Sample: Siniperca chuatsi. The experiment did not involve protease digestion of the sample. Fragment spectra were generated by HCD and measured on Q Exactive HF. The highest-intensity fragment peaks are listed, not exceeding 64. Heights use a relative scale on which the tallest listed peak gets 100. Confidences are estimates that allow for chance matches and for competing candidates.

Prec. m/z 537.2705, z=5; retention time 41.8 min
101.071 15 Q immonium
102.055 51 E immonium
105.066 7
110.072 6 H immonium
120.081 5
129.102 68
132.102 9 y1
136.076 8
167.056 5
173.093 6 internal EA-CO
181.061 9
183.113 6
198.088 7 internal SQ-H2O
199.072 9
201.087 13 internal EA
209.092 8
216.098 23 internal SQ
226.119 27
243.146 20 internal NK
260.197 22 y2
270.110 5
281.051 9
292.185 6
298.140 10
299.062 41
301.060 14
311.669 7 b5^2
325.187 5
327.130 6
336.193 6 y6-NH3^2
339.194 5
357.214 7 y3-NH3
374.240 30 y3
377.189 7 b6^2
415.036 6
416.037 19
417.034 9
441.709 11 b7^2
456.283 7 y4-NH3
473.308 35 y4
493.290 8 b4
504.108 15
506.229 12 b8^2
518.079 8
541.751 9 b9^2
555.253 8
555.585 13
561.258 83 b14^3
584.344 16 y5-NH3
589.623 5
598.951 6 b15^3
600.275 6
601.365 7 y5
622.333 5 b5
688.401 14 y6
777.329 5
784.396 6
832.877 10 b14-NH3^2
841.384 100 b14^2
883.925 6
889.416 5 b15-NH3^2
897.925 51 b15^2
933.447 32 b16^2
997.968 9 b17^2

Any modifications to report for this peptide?
No reportable modification.

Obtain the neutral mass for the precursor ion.
Taking the proton mass 1.00728 off the m/z and then multiplying by 5 gives 2681.316 Da.

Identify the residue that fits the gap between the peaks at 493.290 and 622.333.
It works out to 129.043, which fits glutamate (E) (residue mass 129.043).

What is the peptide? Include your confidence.
KVQHEMEEAQERADIAESQVNKL (confidence 99%)

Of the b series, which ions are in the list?
b4, b5, b6, b7, b8, b9, b14, b15, b16 and b17.

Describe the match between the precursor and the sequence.
The m/z should be 537.2689 in theory, so the error is +3.1 ppm.

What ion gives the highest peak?
m/z 841.384 is labelled b14^2, which refers to the first 14 residues (KVQHEMEEAQERAD), charge 2+.

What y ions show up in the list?
y1, y2, y3, y4, y5 and y6.